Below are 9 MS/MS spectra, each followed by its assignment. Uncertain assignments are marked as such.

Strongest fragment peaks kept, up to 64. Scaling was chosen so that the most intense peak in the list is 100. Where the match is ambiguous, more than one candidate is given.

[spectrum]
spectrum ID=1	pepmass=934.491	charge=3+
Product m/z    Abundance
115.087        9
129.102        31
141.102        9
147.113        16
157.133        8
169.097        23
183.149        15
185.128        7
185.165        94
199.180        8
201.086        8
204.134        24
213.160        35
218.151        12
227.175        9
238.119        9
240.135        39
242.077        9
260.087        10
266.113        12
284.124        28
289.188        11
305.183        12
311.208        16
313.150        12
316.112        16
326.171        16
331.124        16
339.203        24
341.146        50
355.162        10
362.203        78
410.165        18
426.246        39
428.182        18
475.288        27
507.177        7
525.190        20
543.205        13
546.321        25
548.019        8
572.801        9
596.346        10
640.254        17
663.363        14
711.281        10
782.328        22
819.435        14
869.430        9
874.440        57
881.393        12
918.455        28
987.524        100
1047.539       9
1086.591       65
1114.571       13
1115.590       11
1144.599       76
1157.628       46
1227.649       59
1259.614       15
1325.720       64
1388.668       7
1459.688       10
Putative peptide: VISEETKMPVLIAEDPLDC[+71.0371]VAIGTGK isolated at M+2
P(correct): 90%
Precursor neutral mass: 2800.451 Da (M+2 peak)
Peak annotations:
129.102	y1-H2O
147.113	y1
185.165	a2
204.134	y2
213.160	b2
305.183	y3
316.112	int(AED)
326.171	int(DPL)
362.203	y4
475.288	y5
546.321	y6
572.801	y11++
819.435	y8
918.455	b8
1047.539	y10
1114.571	b10
1144.599	y11
1227.649	b11
1259.614	y12
1388.668	y13
1459.688	y14

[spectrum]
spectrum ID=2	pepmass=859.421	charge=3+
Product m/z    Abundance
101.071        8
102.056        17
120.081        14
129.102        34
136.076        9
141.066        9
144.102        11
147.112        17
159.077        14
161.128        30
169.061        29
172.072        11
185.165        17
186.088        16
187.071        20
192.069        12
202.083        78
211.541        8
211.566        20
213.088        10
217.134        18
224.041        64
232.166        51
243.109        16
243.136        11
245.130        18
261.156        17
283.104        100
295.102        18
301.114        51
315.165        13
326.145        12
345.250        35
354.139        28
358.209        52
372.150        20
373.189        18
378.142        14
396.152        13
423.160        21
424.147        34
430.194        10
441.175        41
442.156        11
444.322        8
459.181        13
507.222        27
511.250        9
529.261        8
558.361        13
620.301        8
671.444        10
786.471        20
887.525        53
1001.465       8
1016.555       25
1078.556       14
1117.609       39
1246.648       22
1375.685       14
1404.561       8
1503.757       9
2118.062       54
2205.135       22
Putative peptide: no reliable match
Precursor neutral mass: 2575.241 Da

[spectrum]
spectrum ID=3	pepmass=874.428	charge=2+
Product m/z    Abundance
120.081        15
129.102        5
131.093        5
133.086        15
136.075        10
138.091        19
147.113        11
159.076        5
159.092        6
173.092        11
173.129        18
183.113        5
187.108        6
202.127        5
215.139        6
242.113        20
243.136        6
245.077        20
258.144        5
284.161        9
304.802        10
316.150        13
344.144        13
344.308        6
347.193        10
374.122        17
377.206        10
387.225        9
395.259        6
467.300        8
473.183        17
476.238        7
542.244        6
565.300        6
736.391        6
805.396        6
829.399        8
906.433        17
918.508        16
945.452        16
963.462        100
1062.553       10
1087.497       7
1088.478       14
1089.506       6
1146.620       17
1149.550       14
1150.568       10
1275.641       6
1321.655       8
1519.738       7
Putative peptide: DIDEEVETLAE[Methyl]LTEK
P(correct): 80%
Precursor neutral mass: 1746.841 Da
Peak annotations:
129.102	y1-H2O
147.113	y1
258.144	y2-H2O
316.150	a3
344.144	b3
377.206	y3
473.183	b4
565.300	y10-NH3++
918.508	y8
1146.620	y10
1519.738	y13

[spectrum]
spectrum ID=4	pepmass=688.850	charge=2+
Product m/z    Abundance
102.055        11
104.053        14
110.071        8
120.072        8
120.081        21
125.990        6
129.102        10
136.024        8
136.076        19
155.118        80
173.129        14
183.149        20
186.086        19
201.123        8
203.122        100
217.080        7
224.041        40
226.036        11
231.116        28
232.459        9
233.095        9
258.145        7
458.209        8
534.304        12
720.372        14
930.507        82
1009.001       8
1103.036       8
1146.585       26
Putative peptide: VMTDPIADMLTR[Methyl]
P(correct): 30%
Alternatives: VMTDPIAD[Methyl]MLTR, 5%
Same sequence; the site is what is uncertain.
Precursor neutral mass: 1375.685 Da
Peak annotations for the leading candidate:
104.053	imm. M
203.122	a2
217.080	int(TD)
231.116	b2
233.095	int(MT)
534.304	y4
720.372	y6
930.507	y8
1146.585	y10

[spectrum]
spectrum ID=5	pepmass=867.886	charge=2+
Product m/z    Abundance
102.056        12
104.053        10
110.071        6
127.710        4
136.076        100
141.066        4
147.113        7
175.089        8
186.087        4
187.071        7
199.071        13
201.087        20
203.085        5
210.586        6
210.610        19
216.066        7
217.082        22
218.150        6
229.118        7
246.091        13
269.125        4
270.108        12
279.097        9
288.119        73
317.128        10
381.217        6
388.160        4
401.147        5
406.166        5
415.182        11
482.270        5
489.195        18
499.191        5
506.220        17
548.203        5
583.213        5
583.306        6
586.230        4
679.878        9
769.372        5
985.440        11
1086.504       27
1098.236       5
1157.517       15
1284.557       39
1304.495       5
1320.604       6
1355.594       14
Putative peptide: unknown
Precursor neutral mass: 1733.757 Da

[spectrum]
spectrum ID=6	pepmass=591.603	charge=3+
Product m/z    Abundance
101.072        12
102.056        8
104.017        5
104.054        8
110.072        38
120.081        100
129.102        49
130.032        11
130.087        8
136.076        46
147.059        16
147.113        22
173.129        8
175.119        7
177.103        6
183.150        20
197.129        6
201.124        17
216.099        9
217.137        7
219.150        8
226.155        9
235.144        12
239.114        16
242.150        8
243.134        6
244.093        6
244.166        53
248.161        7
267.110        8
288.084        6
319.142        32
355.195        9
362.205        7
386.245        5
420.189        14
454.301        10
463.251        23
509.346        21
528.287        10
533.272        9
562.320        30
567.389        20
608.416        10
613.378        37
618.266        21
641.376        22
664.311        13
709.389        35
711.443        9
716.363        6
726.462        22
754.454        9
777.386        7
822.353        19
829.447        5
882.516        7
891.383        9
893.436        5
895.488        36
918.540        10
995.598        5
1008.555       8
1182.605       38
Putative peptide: MRSENFGC[+71.0371]LMITHY
P(correct): 90%
Precursor neutral mass: 1771.787 Da
Peak annotations:
102.056	imm. E
104.054	imm. M
110.072	imm. H
120.081	imm. F
136.076	imm. Y
319.142	y2
420.189	y3
533.272	y4
618.266	b5
664.311	y5
777.386	y6
822.353	b7

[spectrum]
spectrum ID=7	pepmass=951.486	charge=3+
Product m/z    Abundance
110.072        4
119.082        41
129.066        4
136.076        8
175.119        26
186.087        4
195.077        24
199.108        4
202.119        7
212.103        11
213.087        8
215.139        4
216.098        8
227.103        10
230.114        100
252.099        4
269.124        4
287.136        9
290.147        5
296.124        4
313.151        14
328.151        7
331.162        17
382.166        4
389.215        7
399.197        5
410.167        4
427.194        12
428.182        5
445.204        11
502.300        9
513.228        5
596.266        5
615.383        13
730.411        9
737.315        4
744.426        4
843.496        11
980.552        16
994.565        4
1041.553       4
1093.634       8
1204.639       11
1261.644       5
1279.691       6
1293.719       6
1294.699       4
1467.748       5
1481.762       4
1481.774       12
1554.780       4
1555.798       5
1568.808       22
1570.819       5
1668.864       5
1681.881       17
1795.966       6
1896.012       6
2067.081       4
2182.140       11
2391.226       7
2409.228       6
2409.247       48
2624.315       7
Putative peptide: TQTNPETGQTIISGMGE[Methyl]LHLDIIVDR
P(correct): 85%
Mods: methylation on E17; Molecular formula: C121H202N34O43S; Precursor neutral mass: 2851.436 Da
Peak annotations:
110.072	imm. H
175.119	y1
186.087	int(GQ)
199.108	int(PE-CO)
202.119	a2
212.103	b2-H2O
213.087	b2-NH3
215.139	int(TI)
216.098	int(TN)
227.103	int(PE)
230.114	b2
269.124	int(TGQ-H2O)
287.136	int(TGQ)
290.147	y2
313.151	b3-H2O
328.151	int(PET)
331.162	b3
389.215	y3
427.194	b4-H2O
428.182	b4-NH3
445.204	b4
502.300	y4
513.228	int(PETGQ)
615.383	y5
730.411	y6
843.496	y7
980.552	y8
1093.634	y9
1204.639	y22++
1261.644	y23++
1293.719	y11
1481.774	y13
1568.808	y14
1681.881	y15
1896.012	y17
2182.140	y20
2391.226	y22-NH3

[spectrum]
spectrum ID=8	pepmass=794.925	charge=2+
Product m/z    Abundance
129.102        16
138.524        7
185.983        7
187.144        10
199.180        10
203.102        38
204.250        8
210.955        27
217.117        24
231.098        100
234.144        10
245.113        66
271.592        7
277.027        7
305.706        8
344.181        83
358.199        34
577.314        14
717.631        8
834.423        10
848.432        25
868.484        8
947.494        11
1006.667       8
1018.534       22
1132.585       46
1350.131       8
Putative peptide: TELINAVAEASE[Methyl]LSK
P(correct): 80%
Precursor neutral mass: 1587.835 Da
Peak annotations:
129.102	y1-H2O
203.102	a2
217.117	y2-NH3
231.098	b2
234.144	y2
344.181	b3
577.314	y5
848.432	y8
947.494	y9
1018.534	y10
1132.585	y11

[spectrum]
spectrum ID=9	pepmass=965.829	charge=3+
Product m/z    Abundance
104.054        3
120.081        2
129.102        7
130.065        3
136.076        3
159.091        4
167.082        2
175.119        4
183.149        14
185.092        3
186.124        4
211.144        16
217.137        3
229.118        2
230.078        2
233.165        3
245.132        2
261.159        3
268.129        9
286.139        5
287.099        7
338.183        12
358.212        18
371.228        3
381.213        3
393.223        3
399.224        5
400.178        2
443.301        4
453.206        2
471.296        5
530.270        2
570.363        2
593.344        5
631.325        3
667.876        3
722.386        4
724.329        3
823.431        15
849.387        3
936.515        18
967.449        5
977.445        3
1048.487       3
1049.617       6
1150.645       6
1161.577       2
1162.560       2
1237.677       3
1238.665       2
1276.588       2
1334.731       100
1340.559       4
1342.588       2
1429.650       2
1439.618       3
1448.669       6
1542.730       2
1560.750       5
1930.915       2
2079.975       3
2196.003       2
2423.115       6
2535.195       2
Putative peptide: GTGKWTSMQAIDNGIPSTIITESLFAR isolated at M+1
P(correct): 99%
Mods: none; Molecular formula: C127H204N34O41S; Precursor neutral mass: 2894.465 Da (M+1 peak)
Peak annotations:
104.054	imm. M
120.081	imm. F
159.091	imm. W
167.082	int(PS-H2O)
175.119	y1
183.149	int(IP-CO)
185.092	int(PS)
186.124	int(GK)
211.144	int(IP)
229.118	int(ID)
230.078	int(DN)
233.165	int(LF-CO)
261.159	int(LF)
268.129	int(PST-H2O)
286.139	int(PST)
287.099	int(DNG)
393.223	y3
399.224	int(IPST)
530.270	b5
593.344	y5
631.325	b6
667.876	y12++
722.386	y6
724.329	b14++
823.431	y7
849.387	b8
936.515	y8
977.445	b9
1048.487	b10
1049.617	y9
1150.645	y10
1161.577	b11
1237.677	y11
1276.588	b12
1334.731	y12
1429.650	b14-H2O
1542.730	b15-H2O
1560.750	b15

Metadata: The sample is from Bacillus subtilis subsp. subtilis str. 168. The digesting enzyme was trypsin. Instrument = Q Exactive.